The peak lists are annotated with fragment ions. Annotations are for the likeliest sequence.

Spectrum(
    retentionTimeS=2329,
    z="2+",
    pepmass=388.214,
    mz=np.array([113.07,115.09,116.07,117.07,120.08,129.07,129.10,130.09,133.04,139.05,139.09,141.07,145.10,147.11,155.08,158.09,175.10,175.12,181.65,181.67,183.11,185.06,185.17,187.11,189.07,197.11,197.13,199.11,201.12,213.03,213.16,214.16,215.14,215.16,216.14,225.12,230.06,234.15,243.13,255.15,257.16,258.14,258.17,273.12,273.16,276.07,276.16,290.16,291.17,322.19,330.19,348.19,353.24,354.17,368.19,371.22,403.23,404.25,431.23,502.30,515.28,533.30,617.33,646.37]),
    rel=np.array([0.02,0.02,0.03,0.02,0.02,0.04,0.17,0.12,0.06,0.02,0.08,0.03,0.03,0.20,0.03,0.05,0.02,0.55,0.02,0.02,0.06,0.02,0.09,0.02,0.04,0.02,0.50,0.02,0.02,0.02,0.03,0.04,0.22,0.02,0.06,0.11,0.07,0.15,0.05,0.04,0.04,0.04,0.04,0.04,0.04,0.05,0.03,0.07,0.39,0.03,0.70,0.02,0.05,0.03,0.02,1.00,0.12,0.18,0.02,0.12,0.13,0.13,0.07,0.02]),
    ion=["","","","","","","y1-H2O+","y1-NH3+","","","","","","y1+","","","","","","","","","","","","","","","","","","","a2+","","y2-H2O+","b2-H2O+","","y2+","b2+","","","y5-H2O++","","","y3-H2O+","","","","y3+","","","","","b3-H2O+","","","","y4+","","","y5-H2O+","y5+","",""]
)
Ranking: {"ELELGSK": 0.99}
Modifications: none | Chemical formula: C33H58N8O13 | Matched intensity: 31% | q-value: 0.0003 | Source protein: Phosphatase Rv3376 (Rv3376, P9WMS5) | Protein positions: 70-76 | Protein's organism: Mycobacterium tuberculosis | Precursor neutral mass: 774.413 Da | Stretches of unproven order: E1-L2

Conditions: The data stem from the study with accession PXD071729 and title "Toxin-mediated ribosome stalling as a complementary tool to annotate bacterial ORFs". Organism: Mycobacterium tuberculosis H37Rv. The peptides come from proteins digested with trypsin. The mass spectrometer used for acquisition was Orbitrap Eclipse.